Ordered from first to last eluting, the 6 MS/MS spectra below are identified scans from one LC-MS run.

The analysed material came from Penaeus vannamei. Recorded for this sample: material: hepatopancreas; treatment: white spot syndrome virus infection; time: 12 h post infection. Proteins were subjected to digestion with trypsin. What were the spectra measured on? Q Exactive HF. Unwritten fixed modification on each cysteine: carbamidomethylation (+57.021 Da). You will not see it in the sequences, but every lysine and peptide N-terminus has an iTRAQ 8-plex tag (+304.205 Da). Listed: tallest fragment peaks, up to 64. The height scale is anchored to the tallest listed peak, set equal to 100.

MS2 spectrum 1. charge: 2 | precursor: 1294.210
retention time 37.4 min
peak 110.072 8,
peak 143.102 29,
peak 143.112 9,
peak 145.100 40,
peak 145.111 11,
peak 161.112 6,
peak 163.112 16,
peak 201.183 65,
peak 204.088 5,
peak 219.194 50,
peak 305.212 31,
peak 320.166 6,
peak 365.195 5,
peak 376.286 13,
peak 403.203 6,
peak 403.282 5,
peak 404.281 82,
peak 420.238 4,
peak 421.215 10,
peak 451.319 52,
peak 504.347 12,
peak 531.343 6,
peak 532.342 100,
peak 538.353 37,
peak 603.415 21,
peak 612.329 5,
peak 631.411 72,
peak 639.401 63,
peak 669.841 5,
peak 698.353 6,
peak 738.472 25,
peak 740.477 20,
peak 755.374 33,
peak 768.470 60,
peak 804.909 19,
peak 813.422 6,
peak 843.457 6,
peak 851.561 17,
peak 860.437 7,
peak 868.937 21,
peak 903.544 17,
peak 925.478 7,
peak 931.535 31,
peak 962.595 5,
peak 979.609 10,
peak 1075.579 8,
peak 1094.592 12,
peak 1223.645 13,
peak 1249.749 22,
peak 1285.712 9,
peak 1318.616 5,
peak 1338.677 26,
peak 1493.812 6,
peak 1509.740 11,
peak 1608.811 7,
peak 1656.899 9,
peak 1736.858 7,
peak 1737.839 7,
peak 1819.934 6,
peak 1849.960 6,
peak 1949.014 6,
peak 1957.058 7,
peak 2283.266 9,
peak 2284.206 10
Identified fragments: 110.072 immonium H | 305.212 intact tag | 365.195 int. QVH | 376.286 a1 | 404.281 b1 | 451.319 y1 | 504.347 a2 | 532.342 b2 | 538.353 y2 | 603.415 a3 | 631.411 b3 | 639.401 y3 | 669.841 b8++ | 698.353 b9++ | 738.472 y4 | 740.477 a4 | 755.374 b10++ | 768.470 b4 | 804.909 b11++ | 851.561 y5 | 860.437 b12-NH3++ | 868.937 b12++ | 903.544 a5 | 925.478 b13++ | 931.535 b5 | 962.595 y6-NH3 | 979.609 y6 | 1094.592 b6 | 1223.645 b7 | 1249.749 y9 | 1285.712 precursor-NH3++ | 1338.677 b8 | 1493.812 y11 | 1509.740 b10 | 1608.811 b11 | 1656.899 y12 | 1736.858 b12 | 1819.934 y13 | 1849.960 b13 | 1949.014 b14
Rank 1: VQVHYYEDGNVQLVTSK
Confidence: 0.99
Calculated mass: 2586.3903 Da; Share of listed intensity explained: 73%; Bonds covered: 16 of 16; Species: Penaeus vannamei

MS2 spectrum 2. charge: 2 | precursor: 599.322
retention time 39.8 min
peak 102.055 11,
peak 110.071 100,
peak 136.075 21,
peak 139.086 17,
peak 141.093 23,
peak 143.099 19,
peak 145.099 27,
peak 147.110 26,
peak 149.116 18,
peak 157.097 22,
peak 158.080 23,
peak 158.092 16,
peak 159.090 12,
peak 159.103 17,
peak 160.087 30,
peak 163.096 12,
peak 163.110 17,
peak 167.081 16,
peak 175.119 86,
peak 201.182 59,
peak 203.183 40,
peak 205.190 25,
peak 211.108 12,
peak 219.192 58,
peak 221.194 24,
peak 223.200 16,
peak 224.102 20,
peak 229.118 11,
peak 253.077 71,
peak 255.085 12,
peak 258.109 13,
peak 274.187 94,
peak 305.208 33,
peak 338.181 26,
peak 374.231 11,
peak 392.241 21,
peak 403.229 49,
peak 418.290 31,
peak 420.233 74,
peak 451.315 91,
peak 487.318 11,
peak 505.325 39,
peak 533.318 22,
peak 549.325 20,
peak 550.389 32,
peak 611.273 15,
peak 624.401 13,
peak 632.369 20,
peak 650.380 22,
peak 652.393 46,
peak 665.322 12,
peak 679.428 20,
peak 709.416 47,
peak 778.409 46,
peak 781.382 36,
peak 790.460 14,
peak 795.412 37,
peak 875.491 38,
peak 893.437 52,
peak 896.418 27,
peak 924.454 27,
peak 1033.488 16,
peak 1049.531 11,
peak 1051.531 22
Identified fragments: 102.055 immonium E | 158.092 y1-NH3 | 175.119 y1 | 274.187 y2 | 392.241 a1 | 403.229 y3 | 420.233 b1 | 505.325 a2 | 533.318 b2 | 652.393 a3 | 665.322 y5 | 778.409 y6 | 795.412 b4 | 924.454 b5
Rank 1: DLFDEVR
Confidence: 0.95
Calculated mass: 1196.6344 Da; Share of listed intensity explained: 30%; Bonds covered: 5 of 6

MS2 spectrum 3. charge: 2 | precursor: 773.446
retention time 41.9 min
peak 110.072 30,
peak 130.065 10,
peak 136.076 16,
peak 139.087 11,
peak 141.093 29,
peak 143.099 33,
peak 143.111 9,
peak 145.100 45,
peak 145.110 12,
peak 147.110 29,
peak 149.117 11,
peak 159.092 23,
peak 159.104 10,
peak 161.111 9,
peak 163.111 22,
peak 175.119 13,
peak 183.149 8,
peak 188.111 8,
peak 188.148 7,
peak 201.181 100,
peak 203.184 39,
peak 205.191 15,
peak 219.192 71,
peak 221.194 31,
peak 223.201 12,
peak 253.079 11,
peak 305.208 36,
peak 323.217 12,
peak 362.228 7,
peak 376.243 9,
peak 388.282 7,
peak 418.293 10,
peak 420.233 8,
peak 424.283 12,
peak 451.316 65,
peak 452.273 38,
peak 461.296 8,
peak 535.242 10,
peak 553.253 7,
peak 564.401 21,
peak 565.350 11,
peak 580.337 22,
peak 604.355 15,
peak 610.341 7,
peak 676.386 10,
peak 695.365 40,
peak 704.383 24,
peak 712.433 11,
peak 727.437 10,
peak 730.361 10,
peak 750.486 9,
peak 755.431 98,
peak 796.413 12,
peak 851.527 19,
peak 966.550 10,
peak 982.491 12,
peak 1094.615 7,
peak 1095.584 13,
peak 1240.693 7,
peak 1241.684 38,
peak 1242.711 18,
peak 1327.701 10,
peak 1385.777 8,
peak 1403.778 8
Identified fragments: 159.092 immonium W | 424.283 a1 | 451.316 y1 | 452.273 b1 | 564.401 y2 | 580.337 b2 | 695.365 b3 | 750.486 y3 | 796.413 b4 | 851.527 y4 | 966.550 y5 | 982.491 b5 | 1094.615 y6 | 1095.584 b6
Rank 1: FQDTWLK
Confidence: 0.99
Calculated mass: 1544.8812 Da; Share of listed intensity explained: 23%; Bonds covered: 6 of 6

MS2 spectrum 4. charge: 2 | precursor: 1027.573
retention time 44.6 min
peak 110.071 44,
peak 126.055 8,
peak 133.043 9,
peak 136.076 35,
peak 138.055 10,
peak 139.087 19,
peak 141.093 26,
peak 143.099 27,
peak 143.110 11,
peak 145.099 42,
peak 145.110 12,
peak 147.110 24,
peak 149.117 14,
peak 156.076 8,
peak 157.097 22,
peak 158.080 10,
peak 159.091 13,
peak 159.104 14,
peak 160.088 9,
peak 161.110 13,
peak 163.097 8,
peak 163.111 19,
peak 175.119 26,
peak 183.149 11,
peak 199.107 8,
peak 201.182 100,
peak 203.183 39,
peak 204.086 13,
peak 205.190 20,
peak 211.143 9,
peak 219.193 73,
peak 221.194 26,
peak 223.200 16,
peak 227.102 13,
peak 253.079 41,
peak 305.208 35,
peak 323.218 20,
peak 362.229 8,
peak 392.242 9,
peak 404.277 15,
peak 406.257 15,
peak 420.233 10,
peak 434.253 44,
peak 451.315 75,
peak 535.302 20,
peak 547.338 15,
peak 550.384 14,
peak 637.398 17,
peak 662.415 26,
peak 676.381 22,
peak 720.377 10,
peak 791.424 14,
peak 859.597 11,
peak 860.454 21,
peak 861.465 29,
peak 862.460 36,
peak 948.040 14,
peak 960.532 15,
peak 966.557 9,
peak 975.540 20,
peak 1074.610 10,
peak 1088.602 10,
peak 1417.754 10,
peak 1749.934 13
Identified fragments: 159.091 immonium W | 406.257 a1 | 434.253 b1 | 451.315 y1 | 547.338 b2 | 637.398 y2 | 676.381 b3 | 861.465 b5 | 960.532 b6 | 966.557 y5 | 1088.602 b7 | 1417.754 b10
Rank 1: ELEGQVQSLEWK
Confidence: 0.99
Calculated mass: 2053.1305 Da; Share of listed intensity explained: 20%; Bonds covered: 8 of 11; Species: Penaeus vannamei
Likely interfering peptide: SQAEAAIVGM[Oxidation]NGVVPEGGTEPLVVK, 3+, precursor 1026.23. Ions: 550.384 y2 | 791.424 b5 | 859.597 y5 | 862.460 b6 | 975.540 b7 | 1074.610 b8

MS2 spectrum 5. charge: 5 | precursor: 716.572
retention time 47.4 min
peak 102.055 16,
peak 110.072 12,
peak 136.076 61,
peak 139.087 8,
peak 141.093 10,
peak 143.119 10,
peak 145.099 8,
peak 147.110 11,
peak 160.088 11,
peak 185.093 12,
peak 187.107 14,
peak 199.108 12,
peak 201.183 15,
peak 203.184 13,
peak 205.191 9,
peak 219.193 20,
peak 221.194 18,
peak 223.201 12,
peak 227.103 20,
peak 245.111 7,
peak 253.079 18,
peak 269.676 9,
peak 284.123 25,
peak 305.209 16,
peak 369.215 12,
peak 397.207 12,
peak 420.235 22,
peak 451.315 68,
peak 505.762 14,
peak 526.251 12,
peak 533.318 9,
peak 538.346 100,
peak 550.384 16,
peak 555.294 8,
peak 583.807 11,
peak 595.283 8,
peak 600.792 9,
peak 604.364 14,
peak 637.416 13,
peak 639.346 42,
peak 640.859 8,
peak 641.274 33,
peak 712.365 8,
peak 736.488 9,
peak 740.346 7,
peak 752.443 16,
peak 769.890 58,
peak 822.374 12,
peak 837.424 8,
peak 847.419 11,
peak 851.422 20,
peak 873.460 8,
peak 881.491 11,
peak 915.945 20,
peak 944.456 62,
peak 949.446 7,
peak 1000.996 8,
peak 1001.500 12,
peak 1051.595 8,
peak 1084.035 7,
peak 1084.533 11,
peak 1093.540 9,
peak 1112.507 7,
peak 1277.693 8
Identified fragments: 102.055 immonium E | 110.072 immonium H | 136.076 immonium Y | 187.107 int. VS | 199.108 int. PE-CO | 227.103 int. PE | 269.676 y2++ | 284.123 int. PEG | 397.207 int. PEGL | 420.235 b1 | 451.315 y1 | 505.762 b7++ | 526.251 int. PEGLE | 533.318 b2 | 538.346 y2 | 555.294 b8++ | 583.807 b9++ | 604.364 b3 | 637.416 y3 | 639.346 y9++ | 641.274 int. PEGLED | 712.365 b12++ | 752.443 y4 | 769.890 b13++ | 851.422 b14++ | 873.460 b6 | 881.491 y5 | 915.945 b15++ | 944.456 b16++ | 1000.996 b17++ | 1001.500 b17++ isotope | 1051.595 y7 | 1277.693 y9
Rank 1: DIAGPDHVGLGSDYEGITTVPEGLEDVSK
Confidence: 0.99
Calculated mass: 3577.8249 Da; Share of listed intensity explained: 69%; Bonds covered: 20 of 28; Species: Penaeus vannamei

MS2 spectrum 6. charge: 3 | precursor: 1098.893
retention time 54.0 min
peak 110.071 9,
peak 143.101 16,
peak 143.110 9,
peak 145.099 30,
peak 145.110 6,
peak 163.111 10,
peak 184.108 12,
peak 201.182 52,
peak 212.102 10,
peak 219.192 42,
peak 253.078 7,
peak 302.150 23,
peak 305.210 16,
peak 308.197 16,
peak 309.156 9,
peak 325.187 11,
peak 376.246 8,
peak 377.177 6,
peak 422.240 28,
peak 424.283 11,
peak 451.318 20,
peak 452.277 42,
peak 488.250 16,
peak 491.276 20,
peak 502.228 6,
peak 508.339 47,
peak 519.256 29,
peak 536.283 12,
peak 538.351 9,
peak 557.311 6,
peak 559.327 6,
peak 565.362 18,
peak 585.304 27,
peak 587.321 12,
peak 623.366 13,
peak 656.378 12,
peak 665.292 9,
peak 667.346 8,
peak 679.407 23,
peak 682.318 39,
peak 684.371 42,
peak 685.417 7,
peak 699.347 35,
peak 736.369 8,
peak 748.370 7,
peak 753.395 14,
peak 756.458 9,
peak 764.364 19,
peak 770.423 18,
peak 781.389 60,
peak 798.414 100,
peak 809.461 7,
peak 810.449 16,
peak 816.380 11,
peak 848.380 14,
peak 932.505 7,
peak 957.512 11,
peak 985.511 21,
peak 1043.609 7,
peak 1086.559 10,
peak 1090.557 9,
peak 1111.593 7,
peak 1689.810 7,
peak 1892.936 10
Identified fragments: 110.071 immonium H | 305.210 intact tag | 376.246 b1 | 451.318 y1 | 491.276 b2 | 538.351 y2 | 685.417 y3 | 748.370 b4 | 756.458 y4 | 848.380 b12++ | 932.505 b6 | 1043.609 y7
Rank 1: ADQELAM[Oxidation]YSHDNIICGITSVAFSK
Confidence: 0.90
Calculated mass: 3293.6522 Da; Share of listed intensity explained: 11%; Bonds covered: 10 of 23
Likely interfering peptide: FLNMFESNTSVDGK, 2+, precursor 1099.07. Ions: 508.339 y2 | 565.362 b2 | 623.366 y3 | 679.407 b3 | 809.461 y5 | 810.449 b4 | 957.512 b5 | 1086.559 b6 | 1111.593 y8 | 1689.810 b12